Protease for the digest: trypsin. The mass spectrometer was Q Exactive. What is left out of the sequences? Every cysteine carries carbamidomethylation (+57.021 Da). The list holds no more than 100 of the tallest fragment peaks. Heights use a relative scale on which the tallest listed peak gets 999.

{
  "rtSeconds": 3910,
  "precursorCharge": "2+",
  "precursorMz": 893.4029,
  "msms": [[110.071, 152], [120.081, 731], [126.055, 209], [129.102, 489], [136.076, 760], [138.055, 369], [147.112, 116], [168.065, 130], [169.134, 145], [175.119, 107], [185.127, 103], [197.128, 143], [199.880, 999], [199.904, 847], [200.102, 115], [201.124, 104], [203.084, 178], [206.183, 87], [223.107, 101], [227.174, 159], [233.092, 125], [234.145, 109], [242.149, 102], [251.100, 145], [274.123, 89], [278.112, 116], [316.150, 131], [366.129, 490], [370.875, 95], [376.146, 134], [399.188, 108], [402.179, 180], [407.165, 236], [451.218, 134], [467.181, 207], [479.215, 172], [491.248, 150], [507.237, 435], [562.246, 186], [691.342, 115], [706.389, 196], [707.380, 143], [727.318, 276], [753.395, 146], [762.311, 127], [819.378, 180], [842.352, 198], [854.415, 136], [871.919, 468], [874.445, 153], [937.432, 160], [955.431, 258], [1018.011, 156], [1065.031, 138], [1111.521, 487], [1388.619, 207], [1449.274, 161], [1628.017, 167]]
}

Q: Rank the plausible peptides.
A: YSFNYGVLDGYTGDSK
Est. probability: 0.99

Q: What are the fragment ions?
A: imm(Y) at 136.076, imm(F) at 120.081, y1-H2O at 129.102, y11 at 1111.521, y5 at 507.237, y7 at 727.318, y9 at 955.431, y13 at 1388.619, y8 at 842.352, y9-H2O at 937.432, b2 at 251.100, b2-H2O at 233.092, y1 at 147.112, y2 at 234.145, a2 at 223.107

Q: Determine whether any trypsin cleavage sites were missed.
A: Missed cleavages: none.

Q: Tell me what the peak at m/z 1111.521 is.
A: Peak m/z 1111.521 -> y11: the last 11 residues (GVLDGYTGDSK), charge 1+.

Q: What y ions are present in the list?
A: y1, y2, y5, y7, y8, y9, y11 and y13.